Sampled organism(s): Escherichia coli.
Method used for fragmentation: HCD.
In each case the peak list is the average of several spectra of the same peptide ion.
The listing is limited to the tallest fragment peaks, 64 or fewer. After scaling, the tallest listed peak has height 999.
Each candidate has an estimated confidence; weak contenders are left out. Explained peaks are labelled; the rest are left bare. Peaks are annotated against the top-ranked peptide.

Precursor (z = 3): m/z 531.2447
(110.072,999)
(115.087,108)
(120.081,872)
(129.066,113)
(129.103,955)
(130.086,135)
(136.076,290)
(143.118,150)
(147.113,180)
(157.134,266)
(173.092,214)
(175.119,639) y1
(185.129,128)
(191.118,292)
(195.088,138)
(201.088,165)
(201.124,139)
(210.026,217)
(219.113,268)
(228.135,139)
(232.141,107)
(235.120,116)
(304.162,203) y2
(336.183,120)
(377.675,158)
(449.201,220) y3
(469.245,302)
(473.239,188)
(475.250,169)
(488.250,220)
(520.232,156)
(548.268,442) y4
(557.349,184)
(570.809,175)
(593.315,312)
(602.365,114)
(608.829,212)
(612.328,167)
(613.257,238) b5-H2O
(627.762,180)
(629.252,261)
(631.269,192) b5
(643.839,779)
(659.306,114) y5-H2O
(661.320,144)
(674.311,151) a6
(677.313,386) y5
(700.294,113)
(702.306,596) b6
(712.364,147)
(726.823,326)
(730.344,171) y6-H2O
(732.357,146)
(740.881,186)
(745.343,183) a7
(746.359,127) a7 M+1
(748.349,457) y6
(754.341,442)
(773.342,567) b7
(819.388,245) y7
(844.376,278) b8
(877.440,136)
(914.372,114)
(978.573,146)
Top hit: REEESAAAAEVE[Oxidation]ER, probability 99%
Mods: oxidation on E12
Protein's organism: Escherichia coli
Residues the ladder does not order: R1-S5